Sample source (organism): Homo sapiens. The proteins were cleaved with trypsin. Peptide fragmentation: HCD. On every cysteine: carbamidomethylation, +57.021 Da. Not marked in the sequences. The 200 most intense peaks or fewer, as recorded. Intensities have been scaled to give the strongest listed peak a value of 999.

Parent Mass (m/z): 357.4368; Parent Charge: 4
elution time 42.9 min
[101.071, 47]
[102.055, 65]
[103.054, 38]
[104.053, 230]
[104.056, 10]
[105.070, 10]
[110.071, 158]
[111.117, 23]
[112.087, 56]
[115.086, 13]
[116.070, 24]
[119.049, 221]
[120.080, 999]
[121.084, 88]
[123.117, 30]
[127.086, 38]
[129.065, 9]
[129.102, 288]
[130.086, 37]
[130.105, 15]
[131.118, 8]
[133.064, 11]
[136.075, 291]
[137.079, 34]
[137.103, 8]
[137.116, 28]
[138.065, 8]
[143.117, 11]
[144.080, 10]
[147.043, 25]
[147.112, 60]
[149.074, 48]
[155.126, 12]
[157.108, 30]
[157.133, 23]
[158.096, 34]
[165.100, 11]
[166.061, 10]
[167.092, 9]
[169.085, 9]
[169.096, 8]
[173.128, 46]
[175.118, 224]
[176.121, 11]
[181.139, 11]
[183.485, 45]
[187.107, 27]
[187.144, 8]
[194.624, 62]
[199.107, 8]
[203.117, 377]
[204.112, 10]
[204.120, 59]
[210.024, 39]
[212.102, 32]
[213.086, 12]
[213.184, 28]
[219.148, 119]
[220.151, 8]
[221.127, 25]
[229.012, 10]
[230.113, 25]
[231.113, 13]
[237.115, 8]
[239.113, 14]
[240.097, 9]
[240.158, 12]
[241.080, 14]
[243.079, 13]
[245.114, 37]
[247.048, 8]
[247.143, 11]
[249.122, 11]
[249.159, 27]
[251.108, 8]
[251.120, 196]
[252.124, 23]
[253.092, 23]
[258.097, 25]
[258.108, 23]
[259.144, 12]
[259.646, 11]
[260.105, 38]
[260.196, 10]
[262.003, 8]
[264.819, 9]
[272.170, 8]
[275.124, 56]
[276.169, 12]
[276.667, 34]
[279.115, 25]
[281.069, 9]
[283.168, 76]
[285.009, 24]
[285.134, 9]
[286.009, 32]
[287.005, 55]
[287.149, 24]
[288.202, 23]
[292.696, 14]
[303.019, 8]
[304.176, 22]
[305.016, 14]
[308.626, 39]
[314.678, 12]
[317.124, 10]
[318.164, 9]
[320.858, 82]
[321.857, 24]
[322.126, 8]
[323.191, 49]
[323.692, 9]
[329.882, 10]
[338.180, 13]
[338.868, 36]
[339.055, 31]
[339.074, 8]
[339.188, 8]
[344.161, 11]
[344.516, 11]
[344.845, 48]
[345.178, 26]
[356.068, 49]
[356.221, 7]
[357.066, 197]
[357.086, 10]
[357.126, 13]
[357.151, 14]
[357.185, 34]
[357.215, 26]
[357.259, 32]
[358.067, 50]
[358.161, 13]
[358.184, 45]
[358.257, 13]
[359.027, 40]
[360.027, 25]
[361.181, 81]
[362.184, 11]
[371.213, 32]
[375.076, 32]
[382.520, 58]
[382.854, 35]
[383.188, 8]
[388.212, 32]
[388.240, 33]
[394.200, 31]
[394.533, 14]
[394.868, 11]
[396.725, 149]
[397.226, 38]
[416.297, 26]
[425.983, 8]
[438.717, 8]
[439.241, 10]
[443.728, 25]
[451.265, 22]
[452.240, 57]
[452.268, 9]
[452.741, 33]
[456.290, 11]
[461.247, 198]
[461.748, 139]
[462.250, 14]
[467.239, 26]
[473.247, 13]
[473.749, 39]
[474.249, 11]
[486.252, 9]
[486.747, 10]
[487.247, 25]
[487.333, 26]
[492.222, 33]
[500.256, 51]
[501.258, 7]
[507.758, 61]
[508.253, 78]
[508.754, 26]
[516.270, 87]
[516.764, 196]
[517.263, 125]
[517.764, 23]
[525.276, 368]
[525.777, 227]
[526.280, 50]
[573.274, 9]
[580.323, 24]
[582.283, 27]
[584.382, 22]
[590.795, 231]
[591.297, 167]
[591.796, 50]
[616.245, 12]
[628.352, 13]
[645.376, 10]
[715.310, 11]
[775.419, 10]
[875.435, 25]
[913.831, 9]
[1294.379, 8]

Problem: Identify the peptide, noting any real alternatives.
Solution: VFMQEFKEGRR (0.99)

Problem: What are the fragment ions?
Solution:
immonium F	120.080
y(8) 2+	525.276
y(9) 2+	590.795
immonium M	104.053
y(8) 2+ isotope	525.777
y(1)	175.118
y(7) 2+	461.247
FM-CO internal	251.120
y(8)-NH3 2+	516.764
y(9) 2+ isotope	591.297
y(6) 2+	396.725
y(7) 2+ isotope	461.748
y(8)-NH3 2+ isotope	517.263
a(2)	219.148
immonium F isotope	121.084
y(8)-H2O 2+	516.270
immonium E	102.055
y(3) 2+	194.624
y(7)-H2O 2+	452.240
immonium R-NH3	112.087
y(4)-NH3	500.256
y(8) 2+ 2nd isotope	526.280
y(9) 2+ 2nd isotope	591.796
y(5) 2+	323.191
immonium Q	101.071
MQ internal	260.105
y(6) 2+ isotope	397.226
y(3) 3+	130.086
y(7)-H2O 2+ isotope	452.741
y(3)	388.240
y(3)-NH3	371.213
y(6)-NH3 2+	388.212
y(9) 3+	394.200
y(1)-H2O	157.108
y(9)-NH3 2+	582.283
FM internal	279.115
QE-CO internal	230.113
FM-CO internal isotope	252.124
y(8)-NH3 2+ 2nd isotope	517.764
QE internal	258.108
y(7) 2+ 2nd isotope	462.250
y(9) 3+ isotope	394.533
y(5)-NH3	628.352
FK internal	276.169
y(5)-NH3 2+	314.678
y(4) 2+	259.144
b(2)	247.143
y(9) 3+ 2nd isotope	394.868
y(1) isotope	176.121
y(5)	645.376
y(6)-NH3	775.419
QE-H2O internal	240.097
y(5) 2+ isotope	323.692
y(6) 3+	264.819
a(2) isotope	220.151
y(4)-NH3 isotope	501.258

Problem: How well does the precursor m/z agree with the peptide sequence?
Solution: With a calculated m/z of 357.4370, the error comes to -0.4 ppm.